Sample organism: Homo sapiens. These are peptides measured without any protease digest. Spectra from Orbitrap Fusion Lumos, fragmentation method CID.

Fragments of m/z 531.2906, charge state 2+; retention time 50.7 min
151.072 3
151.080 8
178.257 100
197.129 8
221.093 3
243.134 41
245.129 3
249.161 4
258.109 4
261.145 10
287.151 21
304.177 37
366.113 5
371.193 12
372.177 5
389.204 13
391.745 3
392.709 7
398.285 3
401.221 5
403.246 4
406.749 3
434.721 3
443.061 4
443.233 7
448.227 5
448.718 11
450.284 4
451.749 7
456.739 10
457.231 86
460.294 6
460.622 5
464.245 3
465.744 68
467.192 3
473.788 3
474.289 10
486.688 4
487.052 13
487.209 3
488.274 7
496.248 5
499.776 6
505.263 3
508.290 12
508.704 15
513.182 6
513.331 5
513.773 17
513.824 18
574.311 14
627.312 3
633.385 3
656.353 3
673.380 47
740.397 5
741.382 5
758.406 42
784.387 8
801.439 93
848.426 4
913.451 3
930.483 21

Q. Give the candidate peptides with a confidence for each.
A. FRVGNVQEL
Chance of being right: 99%

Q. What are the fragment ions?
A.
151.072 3 none
151.080 8 none
178.257 100 none
197.129 8 none
221.093 3 none
243.134 41 y2-H2O
245.129 3 none
249.161 4 none
258.109 4 int. QE
261.145 10 y2
287.151 21 b2-NH3
304.177 37 b2
366.113 5 none
371.193 12 y3-H2O
372.177 5 y3-NH3
389.204 13 y3
391.745 3 none
392.709 7 b7-NH3++
398.285 3 none
401.221 5 b7++
403.246 4 b3
406.749 3 none
434.721 3 none
443.061 4 none
443.233 7 none
448.227 5 none
448.718 11 none
450.284 4 none
451.749 7 none
456.739 10 b8-H2O++
457.231 86 b8-NH3++
460.294 6 none
460.622 5 none
464.245 3 none
465.744 68 b8++
467.192 3 none
473.788 3 none
474.289 10 none
486.688 4 none
487.052 13 none
487.209 3 none
488.274 7 y4
496.248 5 none
499.776 6 none
505.263 3 none
508.290 12 none
508.704 15 none
513.182 6 none
513.331 5 none
513.773 17 none
513.824 18 none
574.311 14 b5
627.312 3 none
633.385 3 none
656.353 3 b6-NH3
673.380 47 b6
740.397 5 y7-H2O
741.382 5 y7-NH3
758.406 42 y7
784.387 8 none
801.439 93 b7
848.426 4 none
913.451 3 b8-NH3
930.483 21 b8